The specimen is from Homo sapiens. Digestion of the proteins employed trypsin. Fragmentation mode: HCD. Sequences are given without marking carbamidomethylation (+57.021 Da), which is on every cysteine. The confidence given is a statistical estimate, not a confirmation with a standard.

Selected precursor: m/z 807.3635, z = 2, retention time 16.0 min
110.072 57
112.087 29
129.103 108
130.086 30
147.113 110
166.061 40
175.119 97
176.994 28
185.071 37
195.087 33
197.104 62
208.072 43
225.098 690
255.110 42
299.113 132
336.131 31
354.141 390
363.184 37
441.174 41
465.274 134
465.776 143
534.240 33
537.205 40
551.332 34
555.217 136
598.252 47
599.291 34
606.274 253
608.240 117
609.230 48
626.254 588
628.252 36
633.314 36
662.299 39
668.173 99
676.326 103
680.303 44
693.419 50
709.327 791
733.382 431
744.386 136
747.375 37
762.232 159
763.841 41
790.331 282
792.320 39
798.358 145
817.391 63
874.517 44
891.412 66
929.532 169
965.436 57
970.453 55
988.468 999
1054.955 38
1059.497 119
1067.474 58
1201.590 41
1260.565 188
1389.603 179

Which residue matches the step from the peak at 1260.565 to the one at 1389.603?
They sit 129.038 apart, and that matches glutamate (E) (residue mass 129.043).

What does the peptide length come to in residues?
17 residues long.

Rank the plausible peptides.
SHESNAPGSAGGQASEK
Probability correct: 99%
Also possible: -

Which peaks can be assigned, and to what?
988.468  y(11)
225.098  b(2)
626.254  b(6)
354.141  b(3)
1260.565  y(14)
1389.603  y(15)
798.358  p-H2O++
555.217  b(5)
1059.497  y(12)
608.240  b(6)-H2O
147.113  y(1)
129.103  y(1)-H2O
676.326  y(7)
891.412  y(10)
197.104  a(2)
110.072  H immonium
970.453  y(11)-H2O
609.230  b(6)-NH3
441.174  b(4)
763.841  y(16)++
537.205  b(5)-H2O
747.375  y(8)
363.184  y(3)
336.131  b(3)-H2O
130.086  y(1)-NH3

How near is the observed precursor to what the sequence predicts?
m/z (calc) = 807.3611; error = +2.9 ppm.

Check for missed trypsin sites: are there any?
No site was missed.